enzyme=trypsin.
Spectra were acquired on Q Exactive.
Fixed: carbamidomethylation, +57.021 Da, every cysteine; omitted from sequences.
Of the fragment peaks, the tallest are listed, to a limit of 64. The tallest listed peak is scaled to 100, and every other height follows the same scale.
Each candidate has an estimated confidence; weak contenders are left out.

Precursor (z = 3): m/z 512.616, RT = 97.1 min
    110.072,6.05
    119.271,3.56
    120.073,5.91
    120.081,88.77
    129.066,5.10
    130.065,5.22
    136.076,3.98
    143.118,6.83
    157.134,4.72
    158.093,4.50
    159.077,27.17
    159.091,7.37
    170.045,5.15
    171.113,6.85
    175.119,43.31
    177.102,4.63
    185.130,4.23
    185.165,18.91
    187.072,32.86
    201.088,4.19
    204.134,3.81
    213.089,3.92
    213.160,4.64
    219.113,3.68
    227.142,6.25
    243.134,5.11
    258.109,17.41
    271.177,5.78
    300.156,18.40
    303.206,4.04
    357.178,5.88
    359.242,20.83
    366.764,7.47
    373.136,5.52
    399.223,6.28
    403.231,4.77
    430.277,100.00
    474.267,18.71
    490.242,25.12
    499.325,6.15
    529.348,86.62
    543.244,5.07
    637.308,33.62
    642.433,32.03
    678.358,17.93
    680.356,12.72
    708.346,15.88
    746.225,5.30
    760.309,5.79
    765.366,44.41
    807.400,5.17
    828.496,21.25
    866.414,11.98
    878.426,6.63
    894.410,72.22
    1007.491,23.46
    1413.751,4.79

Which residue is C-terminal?
R, arginine.

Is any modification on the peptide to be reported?
None.

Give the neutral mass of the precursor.
1534.826 Da, the result of (m/z minus 1.00728) times 3.

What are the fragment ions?
immonium F at 120.08; AG internal at 129.07; VA-CO internal at 143.12; AL-CO internal at 157.13; y1-NH3 at 158.09; GE-CO internal at 159.08; VA internal at 171.11; y1 at 175.12; AL internal at 185.13; LV-CO internal at 185.17; GE internal at 187.07; LV internal at 213.16; FA internal at 219.11; EL internal at 243.13; AGE internal at 258.11; y2-NH3 at 271.18; GEL internal at 300.16; y3 at 359.24; GELV internal at 399.22; y4 at 430.28; b4 at 490.24; y5 at 529.35; b5 at 637.31; y6 at 642.43; a6 at 680.36; b6 at 708.35; b7 at 765.37; y8 at 828.50; a8 at 866.41; b8 at 894.41; b9 at 1007.49

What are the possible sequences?
RGEFFAGELVAALR
Conf.: 99%

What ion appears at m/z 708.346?
The identity of the m/z 708.346 peak is b6: the first 6 residues (RGEFFA), charge 1+.

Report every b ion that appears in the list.
b4, b5, b6, b7, b8 and b9.

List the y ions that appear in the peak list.
y1, y3, y4, y5, y6 and y8.

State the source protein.
Lytic murein transglycosylase (Pden_2510, A1B503), residues 172 to 185.